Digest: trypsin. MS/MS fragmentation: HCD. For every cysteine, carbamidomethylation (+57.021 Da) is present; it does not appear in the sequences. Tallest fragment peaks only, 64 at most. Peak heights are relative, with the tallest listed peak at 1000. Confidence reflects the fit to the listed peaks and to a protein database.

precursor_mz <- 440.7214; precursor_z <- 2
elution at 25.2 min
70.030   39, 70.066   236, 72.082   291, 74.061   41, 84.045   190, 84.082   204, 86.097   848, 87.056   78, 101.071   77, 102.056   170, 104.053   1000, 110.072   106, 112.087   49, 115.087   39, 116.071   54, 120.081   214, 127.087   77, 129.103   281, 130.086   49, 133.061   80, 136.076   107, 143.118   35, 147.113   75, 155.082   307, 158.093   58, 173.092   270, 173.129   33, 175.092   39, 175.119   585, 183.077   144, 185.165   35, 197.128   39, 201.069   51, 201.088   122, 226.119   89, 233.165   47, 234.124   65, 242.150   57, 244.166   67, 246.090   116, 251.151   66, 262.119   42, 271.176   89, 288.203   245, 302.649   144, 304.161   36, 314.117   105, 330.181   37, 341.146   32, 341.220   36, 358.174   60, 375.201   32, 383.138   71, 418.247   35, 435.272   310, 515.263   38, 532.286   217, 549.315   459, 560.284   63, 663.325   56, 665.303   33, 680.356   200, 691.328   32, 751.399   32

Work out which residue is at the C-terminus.
R (arginine).

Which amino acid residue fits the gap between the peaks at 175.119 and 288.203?
Between the peaks lies a gap of 113.084, matching leucine or isoleucine (L/I), for which the residue mass is 113.084.

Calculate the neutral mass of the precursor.
879.428 Da, where the mass equals 2 times (m/z − 1.00728).

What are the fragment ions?
175.119: y1 +R
288.203: y2 +I
435.272: y3 +F
549.315: y4 +N
680.356: y5 +M
751.399: y6 +A
201.088: b2 +EA
158.093: y1-NH3
271.176: y2-NH3
418.247: y3-NH3
532.286: y4-NH3
663.325: y5-NH3
183.077: b2-H2O
314.117: b3-H2O
102.056: a1
173.092: a2
234.124: int NF-CO
246.090: int MN
262.119: int NF
375.201: int NFI
84.045: imm. E-H2O
86.097: imm. L/I
87.056: imm. N
104.053: imm. M
112.087: imm. R-NH3
120.081: imm. F

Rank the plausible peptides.
#1 EAMNFIR: 99%

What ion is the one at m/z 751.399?
The identity of the m/z 751.399 peak is y6: the last 6 residues (AMNFIR), charge 1+.

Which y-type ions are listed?
y1, y2, y3, y4, y5 and y6.

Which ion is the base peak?
m/z 104.053 = imm. M; the immonium ion of methionine.